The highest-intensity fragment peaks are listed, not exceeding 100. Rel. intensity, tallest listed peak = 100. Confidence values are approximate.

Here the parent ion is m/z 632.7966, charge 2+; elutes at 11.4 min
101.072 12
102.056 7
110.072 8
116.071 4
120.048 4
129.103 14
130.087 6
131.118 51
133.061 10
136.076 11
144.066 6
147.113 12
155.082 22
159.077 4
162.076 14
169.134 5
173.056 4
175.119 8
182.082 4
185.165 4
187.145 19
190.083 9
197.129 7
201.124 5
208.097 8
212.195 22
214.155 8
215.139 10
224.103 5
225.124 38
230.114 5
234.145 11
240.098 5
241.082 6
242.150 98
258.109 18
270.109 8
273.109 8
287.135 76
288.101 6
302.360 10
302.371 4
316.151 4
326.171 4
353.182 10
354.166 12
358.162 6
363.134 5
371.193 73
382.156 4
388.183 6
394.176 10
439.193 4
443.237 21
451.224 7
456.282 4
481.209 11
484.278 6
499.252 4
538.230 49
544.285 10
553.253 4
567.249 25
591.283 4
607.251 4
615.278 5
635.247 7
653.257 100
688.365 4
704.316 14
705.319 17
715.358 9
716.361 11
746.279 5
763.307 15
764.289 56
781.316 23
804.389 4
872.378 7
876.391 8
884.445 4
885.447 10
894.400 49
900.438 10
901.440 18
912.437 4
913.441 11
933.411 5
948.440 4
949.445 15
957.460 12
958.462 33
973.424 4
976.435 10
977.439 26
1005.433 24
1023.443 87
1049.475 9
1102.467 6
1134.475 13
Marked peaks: y1 +K at 147.11; y2 +S at 234.15; y3 +C(cam) at 394.18; y4 +S at 481.21; y5 +G at 538.23; y6 +D at 653.26; y7 +Q at 781.32; y8 +L at 894.40; y9 +E at 1023.44; b2 +IQ at 242.15; b3 +E at 371.19; b4 +L at 484.28; y1-H2O at 129.10; y1-NH3 at 130.09; y6-H2O at 635.25; y7-H2O at 763.31; y7-NH3 at 764.29; y7-H2O 2+ at 382.16; y8-H2O at 876.39; y8-NH3 2+ at 439.19; y9-H2O at 1005.43; y10-NH3 at 1134.48; y10-H2O 2+ at 567.25; b2-NH3 at 225.12; b3-H2O at 353.18; b3-NH3 at 354.17; a2 at 214.16; a4 at 456.28; int(DG) at 173.06; int(QE-CO) at 230.11; int(QE-H2O) at 240.10; int(QE) at 258.11; int(QELQ) at 499.25; imm(Q) at 101.07; imm(E) at 102.06
First choice: IQELQDGSC(cam)SK [0.99]
PTMs: carbamidomethylation on C9
Calculated mass: 1263.5765 Da
Intensity explained: 55%
Neutral mass: 1263.579 Da
Specificity: one end was not made by the enzyme
Order not shown by the fragments: I1-Q2

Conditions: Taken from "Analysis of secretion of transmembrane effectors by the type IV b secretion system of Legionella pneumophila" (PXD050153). Sample source (organism): Legionella pneumophila. The enzyme used for digestion was trypsin. Mass spectrometer Q Exactive, fragmentation HCD.